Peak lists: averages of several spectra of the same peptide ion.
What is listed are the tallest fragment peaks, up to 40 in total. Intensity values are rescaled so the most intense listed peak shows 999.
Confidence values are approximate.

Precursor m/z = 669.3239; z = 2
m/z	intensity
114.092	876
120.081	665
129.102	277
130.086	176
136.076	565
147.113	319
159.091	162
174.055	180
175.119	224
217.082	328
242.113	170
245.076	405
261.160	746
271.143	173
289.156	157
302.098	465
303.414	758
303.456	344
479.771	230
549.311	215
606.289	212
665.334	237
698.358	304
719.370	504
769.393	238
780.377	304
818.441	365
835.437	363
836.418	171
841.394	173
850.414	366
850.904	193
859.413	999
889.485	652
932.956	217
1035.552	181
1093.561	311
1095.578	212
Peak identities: 147.113 y(1) +K; 606.289 y(5); 719.370 y(6) +L; 818.441 y(7) +V; 889.485 y(8) +A; 1093.561 y(10) +GF; 245.076 b(2) +DE; 302.098 b(3) +G; 129.102 y(1)-H2O; 130.086 y(1)-NH3; 217.082 a(2); 120.081 immonium F
Putative IDs:
1) DEGFAVLEQMAK (confidence 99%)
Elemental formula: C58H92N14O20S | Bond coverage: 7 of 11 | Order taken from the database: D1-E2, E8-A11

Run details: The sample was taken from Escherichia coli. The data were collected using HCD fragmentation.